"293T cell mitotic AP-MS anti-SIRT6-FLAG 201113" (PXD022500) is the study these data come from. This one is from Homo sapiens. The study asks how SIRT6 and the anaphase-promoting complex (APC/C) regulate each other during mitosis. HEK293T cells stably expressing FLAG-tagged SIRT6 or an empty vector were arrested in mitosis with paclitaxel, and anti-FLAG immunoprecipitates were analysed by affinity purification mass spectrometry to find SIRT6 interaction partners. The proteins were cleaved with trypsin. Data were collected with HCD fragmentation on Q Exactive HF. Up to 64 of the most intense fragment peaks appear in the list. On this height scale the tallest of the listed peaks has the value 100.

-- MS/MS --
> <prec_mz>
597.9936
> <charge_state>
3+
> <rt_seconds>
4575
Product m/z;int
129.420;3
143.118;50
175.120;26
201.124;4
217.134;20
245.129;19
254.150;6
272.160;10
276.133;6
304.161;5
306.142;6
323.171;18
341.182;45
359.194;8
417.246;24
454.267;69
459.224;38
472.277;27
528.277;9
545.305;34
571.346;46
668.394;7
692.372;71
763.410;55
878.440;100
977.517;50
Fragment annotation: y1 +R = 175.120, y2 +E = 304.161, y3 +L = 417.246, y4 +Q = 545.305, y5 +F = 692.372, y6 +A = 763.410, y7 +D = 878.440, y8 +V = 977.517, b2 +[+57.0215]-LT = 272.160, b3 +S = 359.194, b4 +L = 472.277, b5 +V = 571.346, b6 +P = 668.394, y4-NH3 = 528.277, b2-H2O = 254.150, b3-H2O = 341.182, b4-H2O = 454.267, a1 = 143.118, int SL = 201.124, int PF-CO = 217.134, int PF = 245.129, int FQ = 276.133, int PFVD = 459.224
Top hit: [+57.0215]-LTSLVPFVDAFQLER
Confidence in the match: likely
Neutral mass: 1790.959 Da